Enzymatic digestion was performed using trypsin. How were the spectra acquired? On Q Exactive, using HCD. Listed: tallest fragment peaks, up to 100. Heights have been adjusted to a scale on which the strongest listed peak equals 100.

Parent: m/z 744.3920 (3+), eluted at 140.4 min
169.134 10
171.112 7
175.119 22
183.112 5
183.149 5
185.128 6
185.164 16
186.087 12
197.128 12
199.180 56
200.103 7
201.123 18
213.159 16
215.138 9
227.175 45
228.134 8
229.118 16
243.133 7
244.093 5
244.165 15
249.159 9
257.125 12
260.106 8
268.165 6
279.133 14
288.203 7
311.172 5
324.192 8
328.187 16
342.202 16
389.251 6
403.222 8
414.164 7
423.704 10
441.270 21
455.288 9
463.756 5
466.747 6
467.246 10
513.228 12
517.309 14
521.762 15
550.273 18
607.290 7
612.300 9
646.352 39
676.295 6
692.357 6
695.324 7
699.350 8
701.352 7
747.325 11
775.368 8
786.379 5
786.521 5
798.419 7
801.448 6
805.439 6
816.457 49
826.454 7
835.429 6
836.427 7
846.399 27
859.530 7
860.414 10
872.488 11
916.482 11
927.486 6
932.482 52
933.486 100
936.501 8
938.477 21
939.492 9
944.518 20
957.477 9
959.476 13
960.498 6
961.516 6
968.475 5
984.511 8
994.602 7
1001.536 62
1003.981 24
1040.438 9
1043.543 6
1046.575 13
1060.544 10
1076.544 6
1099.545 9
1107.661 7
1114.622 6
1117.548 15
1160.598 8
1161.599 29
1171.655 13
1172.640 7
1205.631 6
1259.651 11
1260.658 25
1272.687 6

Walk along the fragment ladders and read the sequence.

Precursor neutral mass is 2230.154 Da (m/z 744.3920, charge state 3+).

y ions read from the C-terminal end; the starting point is water plus a proton (19.018):
y1 175.119: +156.101 = R
y2 288.203: +113.084 = L/I
y3 389.251: +101.048 = T
y4 517.309: +128.058 = Q
y5 646.352: +129.043 = E
y7 816.457: +170.105 = a gap, perhaps A + V, or G + L/I
y8 944.518: +128.061 = Q
y9 1001.536: +57.018 = G
y10 1114.622: +113.086 = L/I
y11 1171.655: +57.033 = G
y12 1272.687: +101.032 = T
Remaining mass between the last y ion and MH+: 958.47 = an open gap

b ions in order from the N-terminus, measured from a proton (1.007):
b2 197.128: +196.121 = a gap, perhaps P + V
b3 311.172: +114.044 = N
b5 513.228: +202.056 = a gap, perhaps D + S
b6 612.300: +99.072 = V
b7 775.368: +163.068 = Y
b8 846.399: +71.031 = A
b9 959.476: +113.077 = L/I
b11 1117.548: +158.072 = a gap, perhaps A + S, or G + T

The steps fix [196.121 Da]N[202.056 Da]VYALTGLGQ[170.105 Da]EQTLR, where a mass stands for residues that they leave open. Any L could be I.

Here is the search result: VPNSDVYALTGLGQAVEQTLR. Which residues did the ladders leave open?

196.121: VP, 196.121 by calculation
202.056: SD, 202.059 by calculation
170.105: AV, 170.106 by calculation
The peptide's calculated mass is 2230.159 Da.

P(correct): 0.99
Assigned peaks: 175.119 -> y1 +R; 288.203 -> y2 +L; 389.251 -> y3 +T; 517.309 -> y4 +Q; 646.352 -> y5 +E; 816.457 -> y7 +AV; 944.518 -> y8 +Q; 1001.536 -> y9 +G; 1114.622 -> y10 +L; 1171.655 -> y11 +G; 1272.687 -> y12 +T; 197.128 -> b2 +VP; 311.172 -> b3 +N; 513.228 -> b5 +SD; 612.300 -> b6 +V; 775.368 -> b7 +Y; 846.399 -> b8 +A; 959.476 -> b9 +L; 1117.548 -> b11 +TG; 927.486 -> y8-NH3; 463.756 -> y8-H2O(2+); 984.511 -> y9-NH3; 1099.545 -> b11-H2O; 169.134 -> a2; 228.134 -> int. GLG; 257.125 -> int. GQA; 414.164 -> int. PNSD; 676.295 -> int. PNSDVY